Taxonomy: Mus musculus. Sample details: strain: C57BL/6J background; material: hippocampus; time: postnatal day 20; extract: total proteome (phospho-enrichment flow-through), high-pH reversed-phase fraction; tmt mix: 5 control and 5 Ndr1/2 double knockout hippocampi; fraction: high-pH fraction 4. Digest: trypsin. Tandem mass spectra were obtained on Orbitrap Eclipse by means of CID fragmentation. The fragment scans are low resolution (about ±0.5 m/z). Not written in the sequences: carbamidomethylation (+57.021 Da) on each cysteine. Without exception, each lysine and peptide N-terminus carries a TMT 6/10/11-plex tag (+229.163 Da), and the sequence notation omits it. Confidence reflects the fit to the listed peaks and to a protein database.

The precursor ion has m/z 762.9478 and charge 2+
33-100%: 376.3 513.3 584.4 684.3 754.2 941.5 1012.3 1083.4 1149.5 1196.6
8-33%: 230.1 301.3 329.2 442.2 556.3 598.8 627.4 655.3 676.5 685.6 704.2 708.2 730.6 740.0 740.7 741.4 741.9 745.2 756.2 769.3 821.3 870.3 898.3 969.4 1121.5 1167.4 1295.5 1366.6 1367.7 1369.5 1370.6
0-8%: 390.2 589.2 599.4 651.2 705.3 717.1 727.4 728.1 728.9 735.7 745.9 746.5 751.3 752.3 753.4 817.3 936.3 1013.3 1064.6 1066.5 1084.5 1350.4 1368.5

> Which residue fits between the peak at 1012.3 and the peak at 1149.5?
The gap amounts to 137.2; the matching residue is histidine (H) at residue mass 137.1.

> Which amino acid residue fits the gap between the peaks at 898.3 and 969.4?
Subtraction gives 71.1, which matches the residue mass of alanine (A) (71.0).

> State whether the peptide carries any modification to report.
No, none to report.

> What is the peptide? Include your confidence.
{"VINAENAAHK": 0.99}

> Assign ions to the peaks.
a1 = 301.3, b1 = 329.2, y1 = 376.3, b2 = 442.2, y2 = 513.3, b3 = 556.3, y3 = 584.4, y9(2+) = 598.8, a4 = 599.4, b4 = 627.4, y4 = 655.3, y5-H2O = 751.3, parent-H2O(2+) = 754.2, b5 = 756.2, y5 = 769.3, b6 = 870.3, y6 = 898.3, b7 = 941.5, y7 = 969.4, b8 = 1012.3, b8 isotope = 1013.3, y8-NH3 = 1066.5, y8 = 1083.4, y8 isotope = 1084.5, a9 = 1121.5, b9 = 1149.5, y9 = 1196.6

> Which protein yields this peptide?
Signal-induced proliferation-associated 1-like protein 1 (Sipa1l1, Q8C0T5), residues 788 to 797; number of other genes with the same peptide: 2.

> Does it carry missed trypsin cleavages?
None were missed.

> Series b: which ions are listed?
b1, b2, b3, b4, b5, b6, b7, b8 and b9.

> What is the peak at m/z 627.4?
At m/z 627.4 the ion is b4, which denotes the first 4 residues (VINA), charge 1+.